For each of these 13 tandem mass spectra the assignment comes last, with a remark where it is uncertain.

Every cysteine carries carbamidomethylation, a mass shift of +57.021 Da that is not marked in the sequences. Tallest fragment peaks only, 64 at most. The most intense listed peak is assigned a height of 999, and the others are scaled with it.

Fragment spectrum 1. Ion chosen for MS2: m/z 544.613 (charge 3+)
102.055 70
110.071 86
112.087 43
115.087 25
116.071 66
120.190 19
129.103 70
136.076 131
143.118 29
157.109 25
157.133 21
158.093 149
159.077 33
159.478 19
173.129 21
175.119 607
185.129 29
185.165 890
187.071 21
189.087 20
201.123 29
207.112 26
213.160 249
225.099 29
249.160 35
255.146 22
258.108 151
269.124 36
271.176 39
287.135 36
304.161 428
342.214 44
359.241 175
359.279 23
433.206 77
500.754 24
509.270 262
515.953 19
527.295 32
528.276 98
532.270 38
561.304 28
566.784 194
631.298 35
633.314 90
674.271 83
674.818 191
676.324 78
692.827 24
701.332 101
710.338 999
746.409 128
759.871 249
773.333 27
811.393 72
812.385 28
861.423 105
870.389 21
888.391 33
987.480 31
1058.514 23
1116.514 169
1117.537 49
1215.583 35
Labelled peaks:
175.119 → y1 +R
304.161 → y2 +E
433.206 → y3 +E
532.270 → y4 +V
633.314 → y5 +T
746.409 → y6 +L
861.423 → y7 +D
509.270 → y8++ +R
566.784 → y9++ +D
631.298 → y10++ +E
674.818 → y11++ +S
710.338 → y12++ +A
759.871 → y13++ +V
213.160 → b2 +IV
157.109 → y1-H2O
158.093 → y1-NH3
287.135 → y2-NH3
500.754 → y8-NH3++
701.332 → y12-H2O++
185.165 → a2
159.077 → int. AS
173.129 → int. TV-CO
201.123 → int. TV
102.055 → imm(E)
112.087 → imm(R-NH3)
ID: IVASEDRDLTVEER, 99%

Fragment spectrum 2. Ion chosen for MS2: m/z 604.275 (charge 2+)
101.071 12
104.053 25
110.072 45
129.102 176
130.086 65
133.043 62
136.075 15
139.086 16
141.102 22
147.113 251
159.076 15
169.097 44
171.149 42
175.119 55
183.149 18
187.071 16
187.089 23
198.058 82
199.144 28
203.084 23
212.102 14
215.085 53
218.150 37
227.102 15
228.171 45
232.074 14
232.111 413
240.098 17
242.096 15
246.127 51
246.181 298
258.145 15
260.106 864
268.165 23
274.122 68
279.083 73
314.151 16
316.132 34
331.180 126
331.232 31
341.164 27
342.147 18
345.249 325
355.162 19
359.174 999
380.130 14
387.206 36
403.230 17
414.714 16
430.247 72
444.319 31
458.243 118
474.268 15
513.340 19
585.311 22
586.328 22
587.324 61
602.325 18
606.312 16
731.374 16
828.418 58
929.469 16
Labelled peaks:
147.113 → y1 +K
218.150 → y2 +A
403.230 → y4 +NA
474.268 → y5 +A
602.325 → y6 +Q
731.374 → y7 +E
828.418 → y8 +P
414.714 → y8++
929.469 → y9 +T
279.083 → b2 +M[Oxidation]M
380.130 → b3 +T
129.102 → y1-H2O
130.086 → y1-NH3
215.085 → b2-CH4SO
316.132 → b3-CH4SO
101.071 → imm(Q)
104.053 → imm(M)
ID: M[Oxidation]MTPEQANAAK, 60%; or MM[Oxidation]TPEQANAAK, 30%
These differ only in where the modification sits.

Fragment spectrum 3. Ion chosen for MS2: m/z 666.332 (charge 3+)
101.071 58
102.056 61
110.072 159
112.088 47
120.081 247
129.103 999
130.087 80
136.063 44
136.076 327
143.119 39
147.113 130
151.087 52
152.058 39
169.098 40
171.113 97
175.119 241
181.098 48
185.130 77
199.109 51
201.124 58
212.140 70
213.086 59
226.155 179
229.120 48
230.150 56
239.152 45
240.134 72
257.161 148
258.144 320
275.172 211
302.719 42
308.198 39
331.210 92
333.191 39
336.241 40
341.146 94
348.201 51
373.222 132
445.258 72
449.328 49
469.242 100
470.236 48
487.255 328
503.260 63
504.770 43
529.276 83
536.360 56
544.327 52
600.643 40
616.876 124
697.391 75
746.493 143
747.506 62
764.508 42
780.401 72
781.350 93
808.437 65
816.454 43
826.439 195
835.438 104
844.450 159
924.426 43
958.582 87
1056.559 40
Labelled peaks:
175.119 → y1 +R
373.222 → y3 +PT
924.426 → y8
230.150 → b2 +KT
529.276 → y5-H3PO4
826.439 → y8-H3PO4
835.438 → y16-H3PO4++
212.140 → b2-H2O
1056.559 → b10-NH3
102.056 → imm(E)
110.072 → imm(H)
112.088 → imm(R-NH3)
ID: KTPPIHVNGEPTVSS[Phospho]PTR, 65%; or KTPPIHVNGEPTVS[Phospho]SPTR, 20%
These differ only in where the modification sits.

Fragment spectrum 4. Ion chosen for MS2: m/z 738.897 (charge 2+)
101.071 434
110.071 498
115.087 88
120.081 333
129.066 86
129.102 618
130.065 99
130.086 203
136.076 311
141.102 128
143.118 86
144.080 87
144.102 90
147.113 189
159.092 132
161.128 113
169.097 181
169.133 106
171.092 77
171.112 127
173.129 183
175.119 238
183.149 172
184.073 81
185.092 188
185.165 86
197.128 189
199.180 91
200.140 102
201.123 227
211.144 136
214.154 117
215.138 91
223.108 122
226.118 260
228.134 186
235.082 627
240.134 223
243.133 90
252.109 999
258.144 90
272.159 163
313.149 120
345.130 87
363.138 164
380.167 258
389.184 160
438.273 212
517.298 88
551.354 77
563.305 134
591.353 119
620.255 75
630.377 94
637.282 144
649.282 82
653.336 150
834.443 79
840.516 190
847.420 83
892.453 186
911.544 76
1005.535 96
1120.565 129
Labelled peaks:
175.119 → y1 +R
892.453 → y7
1005.535 → y8 +I
1120.565 → y9 +D
258.144 → b2 +EK
240.134 → b2-H2O
159.092 → imm(W)
ID: EKVDIWDLTTTR, 90%

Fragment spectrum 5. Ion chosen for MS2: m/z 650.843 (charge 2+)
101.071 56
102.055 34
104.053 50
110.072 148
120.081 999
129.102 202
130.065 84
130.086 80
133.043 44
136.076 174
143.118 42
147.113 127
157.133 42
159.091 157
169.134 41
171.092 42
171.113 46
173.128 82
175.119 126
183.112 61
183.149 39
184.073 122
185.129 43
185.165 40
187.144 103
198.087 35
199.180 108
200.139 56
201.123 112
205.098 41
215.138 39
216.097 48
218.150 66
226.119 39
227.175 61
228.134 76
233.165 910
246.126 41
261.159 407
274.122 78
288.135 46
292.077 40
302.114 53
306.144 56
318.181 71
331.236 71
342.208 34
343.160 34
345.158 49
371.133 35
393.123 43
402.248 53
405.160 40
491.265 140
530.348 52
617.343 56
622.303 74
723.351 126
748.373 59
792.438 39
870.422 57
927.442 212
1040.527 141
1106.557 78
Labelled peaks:
147.113 → y1 +K
218.150 → y2 +A
331.236 → y3 +L
491.265 → y4 +C
622.303 → y5 +M
723.351 → y6 +T
870.422 → y7 +F
927.442 → y8 +G
1040.527 → y9 +L
261.159 → b2 +IF
129.102 → y1-H2O
130.086 → y1-NH3
200.139 → y2-H2O
201.123 → y2-NH3
233.165 → a2
143.118 → int. LG-CO
157.133 → int. LA-CO
171.113 → int. LG
185.129 → int. LA
205.098 → int. GF
246.126 → int. CL-CO
274.122 → int. CL
288.135 → int. GFT-H2O
292.077 → int. MC
306.144 → int. GFT
318.181 → int. FLG
345.158 → int. CLA
393.123 → int. TMC
405.160 → int. MCL
104.053 → imm(M)
120.081 → imm(F)
133.043 → imm(C(cam))
ID: IFLGFTMCLAK, 99%

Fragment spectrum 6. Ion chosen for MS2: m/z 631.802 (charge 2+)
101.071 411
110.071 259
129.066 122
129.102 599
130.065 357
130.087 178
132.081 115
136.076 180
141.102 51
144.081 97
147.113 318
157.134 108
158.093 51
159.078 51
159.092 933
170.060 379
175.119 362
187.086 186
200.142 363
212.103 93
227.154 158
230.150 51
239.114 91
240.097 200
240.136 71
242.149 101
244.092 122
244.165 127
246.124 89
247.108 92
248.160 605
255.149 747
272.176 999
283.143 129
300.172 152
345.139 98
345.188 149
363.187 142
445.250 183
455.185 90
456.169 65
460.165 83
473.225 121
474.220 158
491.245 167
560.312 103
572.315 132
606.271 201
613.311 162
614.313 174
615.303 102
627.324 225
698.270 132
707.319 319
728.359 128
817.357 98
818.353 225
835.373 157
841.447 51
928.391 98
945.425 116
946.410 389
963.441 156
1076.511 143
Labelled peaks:
147.113 → y1 +K
248.160 → y2 +T
363.187 → y3 +D
491.245 → y4 +Q
606.271 → y5 +D
707.319 → y6 +T
835.373 → y7 +Q
963.441 → y8 +Q
1076.511 → y9 +L
300.172 → b2 +WL
129.102 → y1-H2O
130.087 → y1-NH3
230.150 → y2-H2O
474.220 → y4-NH3
817.357 → y7-H2O
818.353 → y7-NH3
945.425 → y8-H2O
946.410 → y8-NH3
272.176 → a2
242.149 → int. LQ
244.092 → int. DQ
345.139 → int. QTD
460.165 → int. TDQD
101.071 → imm(Q)
159.092 → imm(W)
ID: WLQQTDQDTK, 99%

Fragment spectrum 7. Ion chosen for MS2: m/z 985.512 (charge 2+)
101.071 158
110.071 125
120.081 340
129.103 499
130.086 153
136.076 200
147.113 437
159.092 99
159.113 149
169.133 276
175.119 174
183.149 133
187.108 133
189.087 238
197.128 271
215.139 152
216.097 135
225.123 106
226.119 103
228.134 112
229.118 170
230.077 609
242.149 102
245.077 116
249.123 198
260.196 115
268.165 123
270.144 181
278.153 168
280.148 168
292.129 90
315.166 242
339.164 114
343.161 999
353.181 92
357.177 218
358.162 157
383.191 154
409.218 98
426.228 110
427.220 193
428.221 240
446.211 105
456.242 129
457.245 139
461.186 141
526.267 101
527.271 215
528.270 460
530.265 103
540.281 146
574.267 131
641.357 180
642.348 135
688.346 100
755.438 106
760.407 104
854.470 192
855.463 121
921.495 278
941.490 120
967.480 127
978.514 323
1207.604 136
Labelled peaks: none
ID: no peptide assigned

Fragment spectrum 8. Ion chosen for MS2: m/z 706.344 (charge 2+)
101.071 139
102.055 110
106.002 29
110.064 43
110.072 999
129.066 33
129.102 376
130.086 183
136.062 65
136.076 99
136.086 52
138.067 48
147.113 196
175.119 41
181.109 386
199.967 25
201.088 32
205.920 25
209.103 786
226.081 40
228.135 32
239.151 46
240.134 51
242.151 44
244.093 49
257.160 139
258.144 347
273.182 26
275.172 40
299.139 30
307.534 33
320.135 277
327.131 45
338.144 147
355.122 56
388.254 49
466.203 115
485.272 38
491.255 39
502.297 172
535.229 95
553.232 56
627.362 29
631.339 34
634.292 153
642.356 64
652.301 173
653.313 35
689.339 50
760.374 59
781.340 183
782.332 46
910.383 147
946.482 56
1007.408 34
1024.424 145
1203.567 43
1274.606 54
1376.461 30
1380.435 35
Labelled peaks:
147.113 → y1 +K
275.172 → y2 +Q
388.254 → y3 +L
502.297 → y4 +N
631.339 → y5 +E
760.374 → y6 +E
946.482 → y8 +SV
1203.567 → y10 +EQ
1274.606 → y11 +A
209.103 → b2 +HA
338.144 → b3 +E
466.203 → b4 +Q
553.232 → b5 +S
652.301 → b6 +V
781.340 → b7 +E
910.383 → b8 +E
1024.424 → b9 +N
129.102 → y1-H2O
130.086 → y1-NH3
257.160 → y2-H2O
258.144 → y2-NH3
485.272 → y4-NH3
320.135 → b3-H2O
535.229 → b5-H2O
634.292 → b6-H2O
1007.408 → b9-NH3
181.109 → a2
201.088 → int. AE
226.081 → int. EN-H2O
228.135 → int. NL
242.151 → int. LQ
244.093 → int. EN
101.071 → imm(Q)
102.055 → imm(E)
110.072 → imm(H)
ID: HAEQSVEENLQK, 99%

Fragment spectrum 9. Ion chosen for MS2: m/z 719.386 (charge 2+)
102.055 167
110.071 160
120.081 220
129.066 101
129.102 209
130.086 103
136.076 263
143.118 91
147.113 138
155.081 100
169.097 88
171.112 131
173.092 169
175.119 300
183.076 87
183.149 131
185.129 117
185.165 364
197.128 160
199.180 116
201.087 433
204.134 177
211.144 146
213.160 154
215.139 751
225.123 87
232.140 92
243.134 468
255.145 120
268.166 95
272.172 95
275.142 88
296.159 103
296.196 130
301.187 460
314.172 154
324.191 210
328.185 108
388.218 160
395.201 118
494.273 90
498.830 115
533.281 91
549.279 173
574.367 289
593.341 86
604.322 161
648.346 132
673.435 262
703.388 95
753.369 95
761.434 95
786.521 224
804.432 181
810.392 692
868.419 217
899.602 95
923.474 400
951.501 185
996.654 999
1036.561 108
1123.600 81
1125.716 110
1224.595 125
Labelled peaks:
175.119 → y1 +R
232.140 → y2 +G
395.201 → y3 +Y
494.273 → y4 +V
593.341 → y5 +V
753.369 → y6 +C
810.392 → y7 +G
923.474 → y8 +L
1036.561 → y9 +L
1123.600 → y10 +S
171.112 → b2 +LG
143.118 → a2
136.076 → imm(Y)
ID: LGGSSLLGCVVYGR, 90%

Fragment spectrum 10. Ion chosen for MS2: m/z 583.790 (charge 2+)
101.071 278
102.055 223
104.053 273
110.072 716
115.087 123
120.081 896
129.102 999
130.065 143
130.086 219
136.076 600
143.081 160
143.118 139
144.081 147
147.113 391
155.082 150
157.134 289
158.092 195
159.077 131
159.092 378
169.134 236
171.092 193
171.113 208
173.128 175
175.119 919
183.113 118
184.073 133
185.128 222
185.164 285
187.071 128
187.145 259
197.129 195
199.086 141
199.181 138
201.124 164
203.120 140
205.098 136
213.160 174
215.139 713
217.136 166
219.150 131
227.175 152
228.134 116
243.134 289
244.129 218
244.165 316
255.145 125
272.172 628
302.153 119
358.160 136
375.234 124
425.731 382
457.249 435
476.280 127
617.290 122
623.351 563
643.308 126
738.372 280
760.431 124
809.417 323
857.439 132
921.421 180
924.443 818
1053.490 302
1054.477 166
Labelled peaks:
175.119 → y1 +R
375.234 → y3 +SL
476.280 → y4 +T
623.351 → y5 +F
738.372 → y6 +D
809.417 → y7 +A
924.443 → y8 +D
1053.490 → y9 +E
243.134 → b2 +IE
358.160 → b3 +D
158.092 → y1-NH3
215.139 → a2
102.055 → imm(E)
120.081 → imm(F)
ID: IEDADFTSLR, 99%

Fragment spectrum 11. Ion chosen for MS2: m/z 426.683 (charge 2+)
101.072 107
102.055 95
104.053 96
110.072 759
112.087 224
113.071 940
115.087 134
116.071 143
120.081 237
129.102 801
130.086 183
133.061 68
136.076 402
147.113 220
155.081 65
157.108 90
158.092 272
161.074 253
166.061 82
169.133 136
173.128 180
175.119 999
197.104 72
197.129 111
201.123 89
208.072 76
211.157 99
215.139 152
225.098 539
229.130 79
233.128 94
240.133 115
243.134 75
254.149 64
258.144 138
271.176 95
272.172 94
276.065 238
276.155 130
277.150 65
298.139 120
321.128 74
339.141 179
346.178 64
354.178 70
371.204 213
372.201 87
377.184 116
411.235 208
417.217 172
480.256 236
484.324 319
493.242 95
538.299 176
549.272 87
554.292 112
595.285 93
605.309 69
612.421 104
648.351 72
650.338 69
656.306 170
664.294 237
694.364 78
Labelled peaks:
147.113 → y1 +K
276.155 → y2 +E
549.272 → y4 +CI
664.294 → y5 +D
129.102 → y1-H2O
130.086 → y1-NH3
258.144 → y2-H2O
161.074 → a2
102.055 → imm(E)
104.053 → imm(M)
ID: GMDCIEK, 90%

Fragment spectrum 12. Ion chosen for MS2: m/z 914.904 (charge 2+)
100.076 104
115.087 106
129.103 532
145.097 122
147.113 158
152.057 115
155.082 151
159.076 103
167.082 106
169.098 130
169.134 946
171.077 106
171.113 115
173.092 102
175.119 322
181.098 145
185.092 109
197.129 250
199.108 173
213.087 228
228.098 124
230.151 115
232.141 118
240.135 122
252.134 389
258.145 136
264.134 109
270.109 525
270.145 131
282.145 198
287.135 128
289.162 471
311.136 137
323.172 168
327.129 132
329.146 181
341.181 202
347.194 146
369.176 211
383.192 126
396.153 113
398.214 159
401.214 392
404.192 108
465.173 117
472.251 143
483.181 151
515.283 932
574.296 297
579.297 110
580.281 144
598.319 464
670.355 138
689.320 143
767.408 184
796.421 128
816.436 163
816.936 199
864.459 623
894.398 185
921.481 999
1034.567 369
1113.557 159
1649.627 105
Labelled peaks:
147.113 → y1 +K
347.194 → y3 +AE
515.283 → y5 +PA
894.398 → y8 +PTT[Phospho]
329.146 → b4
129.103 → y1-H2O
258.145 → y2-H2O
598.319 → y6-H3PO4
796.421 → y8-H3PO4
311.136 → b4-H2O
483.181 → b6-H2O
ID: SSGPDGVSFTPTT[Phospho]PAAEK, 80%

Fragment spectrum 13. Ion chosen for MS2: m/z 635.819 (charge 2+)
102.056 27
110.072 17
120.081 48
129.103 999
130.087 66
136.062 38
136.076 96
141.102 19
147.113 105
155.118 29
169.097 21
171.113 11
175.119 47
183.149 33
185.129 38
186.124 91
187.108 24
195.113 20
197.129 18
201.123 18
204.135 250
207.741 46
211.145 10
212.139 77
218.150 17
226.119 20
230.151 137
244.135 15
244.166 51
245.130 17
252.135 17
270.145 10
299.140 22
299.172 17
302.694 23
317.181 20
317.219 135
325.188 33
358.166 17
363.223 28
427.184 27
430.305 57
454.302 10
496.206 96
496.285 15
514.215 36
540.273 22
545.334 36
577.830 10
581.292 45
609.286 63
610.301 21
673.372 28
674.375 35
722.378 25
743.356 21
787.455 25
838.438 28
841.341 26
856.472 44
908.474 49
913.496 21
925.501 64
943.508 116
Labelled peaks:
147.113 → y1 +K
204.135 → y2 +G
317.219 → y3 +L
430.305 → y4 +I
545.334 → y5 +D
674.375 → y6 +E
787.455 → y7 +L
230.151 → b2 +TK
317.181 → b3 +S
299.140 → b5++ +S[Phospho]L
841.341 → b7 +ED
129.103 → y1-H2O
130.087 → y1-NH3
186.124 → y2-H2O
187.108 → y2-NH3
856.472 → y8-H3PO4
943.508 → y9-H3PO4
212.139 → b2-H2O
299.172 → b3-H2O
743.356 → b7-H3PO4
102.056 → imm(E)
ID: TKSS[Phospho]LEDILGK, 90%; or TKS[Phospho]SLEDILGK, 5%
These differ only in where the modification sits.

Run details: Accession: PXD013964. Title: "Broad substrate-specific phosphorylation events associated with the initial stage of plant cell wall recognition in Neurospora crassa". Biological source: Neurospora crassa. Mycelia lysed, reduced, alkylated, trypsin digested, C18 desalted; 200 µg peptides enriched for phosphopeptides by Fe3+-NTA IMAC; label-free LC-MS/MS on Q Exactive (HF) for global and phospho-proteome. Proteins were subjected to digestion with trypsin.